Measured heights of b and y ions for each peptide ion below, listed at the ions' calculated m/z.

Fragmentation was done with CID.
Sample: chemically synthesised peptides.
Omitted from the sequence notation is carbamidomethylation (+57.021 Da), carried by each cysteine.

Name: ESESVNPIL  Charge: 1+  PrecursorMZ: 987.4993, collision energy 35
342.239 16 y3
433.157 5 b4
456.282 82 y4
532.225 10 b5
555.350 3 y5
642.382 13 y6
646.268 60 b6
743.321 9 b7
771.425 9 y7
856.405 100 b8
858.457 4 y8

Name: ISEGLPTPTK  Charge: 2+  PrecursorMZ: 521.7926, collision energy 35
201.123 14 b2
248.160 2 y2
272.160 4 y5^2
328.703 1 y6^2
330.166 3 b3
345.213 20 y3
357.213 2 y7^2
387.187 13 b4
421.735 6 y8^2
446.261 5 y4
465.251 9 y9^2
500.271 61 b5
543.314 100 y5
597.324 5 b6
656.398 9 y6
698.372 7 b7
713.419 29 y7
795.425 3 b8
842.462 36 y8
896.472 3 b9
929.494 15 y9

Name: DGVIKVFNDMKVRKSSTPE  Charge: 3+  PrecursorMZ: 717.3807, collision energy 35
245.113 27 y2
272.124 15 b3
346.161 3 y3
385.208 6 b4
513.303 1 b5
516.296 6 y9^2
560.279 4 b10^2
581.816 46 y10^2
612.372 13 b6
624.326 6 b11^2
639.330 4 y11^2
648.320 6 y6
673.860 14 b12^2
696.351 10 y12^2
751.911 4 b13^2
759.440 6 b7
769.885 54 y13^2
804.421 7 y7
815.958 7 b14^2
819.419 100 y14^2
859.475 7 b15^2
873.483 6 b8
883.467 97 y15^2
902.991 4 b16^2
903.489 14 y8
940.009 66 y16^2
953.514 89 b17^2
988.510 30 b9
989.543 20 y17^2
1002.041 14 b18^2
1031.584 3 y9
1119.550 4 b10
1162.625 3 y10
1277.652 3 y11

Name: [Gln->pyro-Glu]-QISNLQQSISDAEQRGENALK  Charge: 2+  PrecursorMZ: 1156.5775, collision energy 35
426.198 19 b4
445.277 6 y4
539.282 61 b5
558.294 2 y10^2
574.320 2 y5
631.341 6 y6
659.323 4 y12^2
667.341 10 b6
715.865 2 y13^2
759.381 2 y14^2
787.442 12 y7
795.400 21 b7
823.411 4 y15^2
841.411 3 b15^2
869.921 3 b16^2
882.432 14 b8
887.440 8 y16^2
915.501 30 y8
934.443 2 b17^2
943.982 11 y17^2
991.464 2 b18^2
995.516 2 b9
1001.003 11 y18^2
1026.983 10 b19^2
1044.543 21 y9
1082.548 3 b10
1083.525 5 b20^2
1101.062 4 y20^2
1115.580 100 y10
1197.575 1 b11
1230.607 13 y11
1268.612 2 b12
1317.639 42 y12
1397.654 1 b13
1430.723 11 y13
1517.755 25 y14
1525.713 2 b14
1645.814 7 y15
1681.814 8 b15
1738.835 2 b16
1773.873 3 y16
1867.878 9 b17
1981.921 3 b18

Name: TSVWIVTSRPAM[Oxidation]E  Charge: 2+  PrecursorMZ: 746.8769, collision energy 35
295.096 5 y2
366.133 1 y3
463.186 64 y4
474.235 4 b4
587.319 6 b5
603.303 4 y10^2
619.287 21 y5
652.837 2 y11^2
673.350 8 b12^2
686.387 8 b6
706.319 17 y6
787.435 4 b7
807.367 28 y7
874.467 4 b8
906.435 29 y8
1019.519 11 y9
1030.568 100 b9
1198.658 3 b11
1205.598 5 y10

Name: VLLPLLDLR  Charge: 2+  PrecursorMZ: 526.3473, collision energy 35
213.160 28 b2
288.203 4 y2
326.244 25 b3
363.729 19 y6^2
403.230 4 y3
420.271 45 y7^2
476.813 1 y8^2
516.314 10 y4
629.398 2 y5
649.465 3 b6
726.451 100 y6
764.492 2 b7
839.535 30 y7

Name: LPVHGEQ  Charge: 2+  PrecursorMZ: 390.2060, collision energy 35
147.076 31 y1
211.144 12 b2
276.119 4 y2
310.213 11 b3
317.171 9 b6^2
333.140 7 y3
333.664 100 y6^2
447.271 16 b4
470.199 11 y4
504.293 6 b5
569.268 28 y5
633.336 64 b6
666.321 52 y6

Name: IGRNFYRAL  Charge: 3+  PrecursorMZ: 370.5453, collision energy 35
327.214 2 b3
335.190 2 y5^2
359.240 4 y3
470.262 4 y7^2
489.767 6 b8^2
498.772 100 y8^2
522.303 6 y4